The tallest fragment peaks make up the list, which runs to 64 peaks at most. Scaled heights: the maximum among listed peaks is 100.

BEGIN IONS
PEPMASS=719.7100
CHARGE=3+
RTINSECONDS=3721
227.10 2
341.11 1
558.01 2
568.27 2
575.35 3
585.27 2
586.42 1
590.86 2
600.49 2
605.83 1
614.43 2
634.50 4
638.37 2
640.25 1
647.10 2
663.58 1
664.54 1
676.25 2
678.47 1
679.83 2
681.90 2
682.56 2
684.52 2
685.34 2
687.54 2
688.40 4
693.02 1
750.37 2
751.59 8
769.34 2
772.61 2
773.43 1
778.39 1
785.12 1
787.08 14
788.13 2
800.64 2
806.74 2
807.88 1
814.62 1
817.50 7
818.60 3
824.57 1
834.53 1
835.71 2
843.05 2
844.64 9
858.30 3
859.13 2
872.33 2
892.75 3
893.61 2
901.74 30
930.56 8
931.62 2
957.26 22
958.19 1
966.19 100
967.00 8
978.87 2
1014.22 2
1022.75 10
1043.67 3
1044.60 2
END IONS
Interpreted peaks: 575.35 = y6, 688.40 = y7 +L, 817.50 = y8 +E, 930.56 = y9 +I, 844.64 = y16^2+, 901.74 = y17^2+ +N, 966.19 = y18^2+ +E, 1022.75 = y19^2+ +L, 957.26 = y18-H2O^2+, 818.60 = y8 M+1, 931.62 = y9 M+1
Suggested sequence: LLENEAAYSHVIELNVGGTK, very likely
Modifications: none; Molecular formula: C95H153N25O32; Monoisotopic mass: 2156.1113 Da; Bonds covered: 8 of 19; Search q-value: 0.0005

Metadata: Enzymatic digestion was performed using trypsin. Fragmentation used: CID. Fragment tolerance: 0.5 m/z.